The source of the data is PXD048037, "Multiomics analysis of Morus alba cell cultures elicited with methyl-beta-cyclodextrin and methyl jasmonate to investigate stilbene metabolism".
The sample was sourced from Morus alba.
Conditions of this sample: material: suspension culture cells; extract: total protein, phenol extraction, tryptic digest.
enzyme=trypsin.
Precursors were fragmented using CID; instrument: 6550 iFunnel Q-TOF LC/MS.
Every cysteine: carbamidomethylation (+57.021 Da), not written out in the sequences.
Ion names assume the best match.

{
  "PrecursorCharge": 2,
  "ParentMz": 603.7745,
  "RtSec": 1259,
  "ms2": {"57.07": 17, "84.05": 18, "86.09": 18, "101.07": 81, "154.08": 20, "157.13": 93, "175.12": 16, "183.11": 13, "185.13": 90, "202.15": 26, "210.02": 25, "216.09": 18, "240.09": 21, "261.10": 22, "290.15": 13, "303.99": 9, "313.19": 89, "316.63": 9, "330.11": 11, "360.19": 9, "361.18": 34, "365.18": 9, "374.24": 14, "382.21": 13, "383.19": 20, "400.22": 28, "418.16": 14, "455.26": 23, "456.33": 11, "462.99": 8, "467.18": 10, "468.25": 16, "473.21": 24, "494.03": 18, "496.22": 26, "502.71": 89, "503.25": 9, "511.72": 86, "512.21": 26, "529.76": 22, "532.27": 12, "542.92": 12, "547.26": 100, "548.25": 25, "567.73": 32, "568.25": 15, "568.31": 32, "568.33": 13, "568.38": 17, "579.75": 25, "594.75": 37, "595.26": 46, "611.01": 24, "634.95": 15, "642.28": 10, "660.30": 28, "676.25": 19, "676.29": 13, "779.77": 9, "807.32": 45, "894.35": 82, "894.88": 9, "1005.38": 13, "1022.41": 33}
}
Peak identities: 175.12 (y1 +R) | 290.15 (y2 +D) | 547.26 (y5 +GEA) | 676.29 (y6 +E) | 807.32 (y7 +M) | 894.35 (y8 +S) | 1022.41 (y9 +Q) | 511.72 (y9^2) | 568.25 (y10^2 +L) | 185.13 (b2 +AL) | 313.19 (b3 +Q) | 400.22 (b4 +S) | 660.30 (b6 +ME) | 1005.38 (y9-NH3) | 502.71 (y9-H2O^2) | 382.21 (b4-H2O) | 383.19 (b4-NH3) | 642.28 (b6-H2O) | 157.13 (a2) | 595.26 (prec-NH3^2) | 86.09 (L/I immonium) | 101.07 (Q immonium)
Best match: ALQSMEGEADR 99%
Elemental formula: C47H79N15O20S; Calculated mass: 1205.5347 Da; Mass error: -0.2 ppm; Cleavages seen: 8 of 10; Protein match: Nuclear pore glycoprotein p62 (L484_021801, W9QHK9); Location: 123-133; Precursor neutral mass: 1205.534 Da; Stretches of unproven order: G7-A9